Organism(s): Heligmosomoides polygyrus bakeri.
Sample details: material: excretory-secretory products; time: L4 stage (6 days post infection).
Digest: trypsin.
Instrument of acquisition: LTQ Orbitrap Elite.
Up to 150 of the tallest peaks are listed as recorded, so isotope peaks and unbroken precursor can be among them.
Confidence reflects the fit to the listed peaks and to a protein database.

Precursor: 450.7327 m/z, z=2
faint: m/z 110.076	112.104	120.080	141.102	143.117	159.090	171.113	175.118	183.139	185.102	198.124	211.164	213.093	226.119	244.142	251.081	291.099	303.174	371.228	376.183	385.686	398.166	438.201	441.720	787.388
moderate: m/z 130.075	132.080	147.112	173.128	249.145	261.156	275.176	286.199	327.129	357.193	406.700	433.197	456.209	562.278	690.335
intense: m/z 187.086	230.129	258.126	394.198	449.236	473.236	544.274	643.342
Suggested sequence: AWVAPDNK (99%)
Modified residues: none
Molecular formula: C41H61N11O12
Monoisotopic mass: 899.4501 Da
Error: +0.8 ppm
Intensity explained: 52%
Protein's organism: Heligmosomoides polygyrus
Ions assigned: b(2) at 258.126; y(4) at 473.236; y(6) at 643.342; y(5) at 544.274; a(2) at 230.129; y(2) at 261.156; b(3) at 357.193; y(4)-NH3 at 456.209; y(1) at 147.112; y(7)-NH3^2 at 406.700; int(PDN) at 327.129; y(3) at 376.183; imm. W at 159.090; int(VA) at 171.113; int(APDN) at 398.166; int(VA-CO) at 143.117